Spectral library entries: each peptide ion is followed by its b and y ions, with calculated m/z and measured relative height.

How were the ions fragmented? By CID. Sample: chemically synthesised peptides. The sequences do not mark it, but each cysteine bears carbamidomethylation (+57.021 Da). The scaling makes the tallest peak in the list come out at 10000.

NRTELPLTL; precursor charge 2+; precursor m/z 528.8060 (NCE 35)
233.150 : 1381 [y2]
251.124 : 29 [b4 2+]
271.151 : 124 [b2]
346.234 : 154 [y3]
356.193 : 152 [b6 2+]
372.199 : 17 [b3]
412.735 : 177 [b7 2+]
443.286 : 5981 [y4]
463.259 : 10000 [b8 2+]
471.785 : 48 [y8 2+]
501.242 : 368 [b4]
556.370 : 270 [y5]
614.326 : 6719 [b5]
685.413 : 19 [y6]
711.378 : 406 [b6]
786.461 : 194 [y7]
824.462 : 2754 [b7]
925.510 : 602 [b8]
942.562 : 9 [y8]

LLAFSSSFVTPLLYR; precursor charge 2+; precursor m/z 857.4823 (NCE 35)
298.213 : 473 [b3]
338.182 : 887 [y2]
431.263 : 20 [y7 2+]
445.281 : 748 [b4]
451.266 : 531 [y3]
532.313 : 468 [b5]
548.313 : 179 [y9 2+]
564.350 : 178 [y4]
619.345 : 690 [b6]
635.346 : 355 [y11 2+]
661.403 : 8442 [y5]
706.377 : 879 [b7]
708.880 : 1721 [y12 2+]
744.398 : 2275 [y13 2+]
762.451 : 10000 [y6]
800.940 : 243 [y14 2+]
853.445 : 12 [b8]
861.519 : 857 [y7]
952.514 : 2979 [b9]
1008.588 : 5132 [y8]
1053.562 : 2798 [b10]
1095.620 : 5620 [y9]
1150.614 : 185 [b11]
1182.652 : 4565 [y10]
1263.698 : 505 [b12]
1269.684 : 4746 [y11]
1376.782 : 1010 [b13]
1416.752 : 1121 [y12]
1487.789 : 790 [y13]
1539.846 : 395 [b14]

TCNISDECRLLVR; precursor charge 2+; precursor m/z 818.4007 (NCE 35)
262.086 : 4019 [b2]
274.187 : 1118 [y2]
376.129 : 2388 [b3]
387.271 : 1720 [y3]
408.747 : 2134 [y6 2+]
473.269 : 6841 [y7 2+]
489.213 : 2520 [b4]
500.355 : 4900 [y4]
574.298 : 1829 [y9 2+]
576.245 : 1935 [b5]
625.269 : 759 [b10 2+]
630.840 : 2126 [y10 2+]
656.457 : 1392 [y5]
681.811 : 208 [b11 2+]
687.862 : 5190 [y11 2+]
691.272 : 4497 [b6]
731.345 : 1116 [b12 2+]
767.877 : 2340 [y12 2+]
945.530 : 10000 [y7]
980.345 : 367 [b8]
1060.557 : 523 [y8]
1136.446 : 1379 [b9]
1147.589 : 541 [y9]
1249.530 : 466 [b10]
1260.673 : 291 [y10]
1362.614 : 1868 [b11]
1461.682 : 7300 [b12]

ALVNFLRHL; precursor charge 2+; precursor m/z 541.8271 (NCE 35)
185.128 : 1520 [b2]
269.161 : 1779 [y2]
284.197 : 668 [b3]
343.211 : 361 [y5 2+]
398.240 : 414 [b4]
400.232 : 2312 [y6 2+]
407.750 : 697 [b7 2+]
425.262 : 3000 [y3]
449.767 : 10000 [y7 2+]
476.280 : 6328 [b8 2+]
506.309 : 1777 [y8 2+]
538.346 : 110 [y4]
545.308 : 65 [b5]
658.392 : 226 [b6]
685.414 : 2944 [y5]
799.457 : 6162 [y6]
814.493 : 3909 [b7]
898.526 : 2340 [y7]
951.552 : 818 [b8]
1011.610 : 3 [y8]